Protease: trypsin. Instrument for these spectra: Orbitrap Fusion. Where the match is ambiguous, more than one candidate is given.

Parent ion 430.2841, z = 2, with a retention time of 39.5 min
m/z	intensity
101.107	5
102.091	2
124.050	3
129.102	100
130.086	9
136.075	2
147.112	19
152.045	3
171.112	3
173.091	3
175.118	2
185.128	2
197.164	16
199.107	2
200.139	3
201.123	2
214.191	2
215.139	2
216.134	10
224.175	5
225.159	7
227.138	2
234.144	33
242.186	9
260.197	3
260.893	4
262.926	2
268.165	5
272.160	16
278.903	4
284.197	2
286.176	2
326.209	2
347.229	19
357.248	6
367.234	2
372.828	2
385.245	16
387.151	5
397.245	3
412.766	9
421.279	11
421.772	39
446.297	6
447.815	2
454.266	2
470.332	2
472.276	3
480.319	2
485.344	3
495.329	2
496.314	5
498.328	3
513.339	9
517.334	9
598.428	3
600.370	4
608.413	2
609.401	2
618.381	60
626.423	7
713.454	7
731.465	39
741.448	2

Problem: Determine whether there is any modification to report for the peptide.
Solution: No, there is none to report.

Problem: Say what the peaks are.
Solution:
- y1, 147.112
- y2, 234.144
- y3, 347.229
- y4, 446.297
- y5, 517.334
- y6, 618.381
- y7, 731.465
- b2, 242.186
- b5, 513.339
- b6, 626.423
- b7, 713.454
- y1-H2O, 129.102
- y1-NH3, 130.086
- y2-H2O, 216.134
- y4-NH3^2, 215.139
- y6-H2O, 600.370
- b2-H2O, 224.175
- b2-NH3, 225.159
- b3-NH3, 326.209
- b4-NH3, 397.245
- b5-H2O, 495.329
- b5-NH3, 496.314
- b6-H2O, 608.413
- b6-NH3, 609.401
- a1, 101.107
- a2, 214.191
- a5, 485.344
- a6, 598.428
- parent-H2O^2, 421.279
- parent-NH3^2, 421.772
- int. AV, 171.112
- int. TA, 173.091
- int. IS, 201.123
- int. LTA-H2O, 268.165
- int. TAV, 272.160
- int. AVI, 284.197
- int. LTA, 286.176
- int. LTAV, 385.245

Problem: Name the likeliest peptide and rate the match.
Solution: KLTAVISK
Reliability: 0.99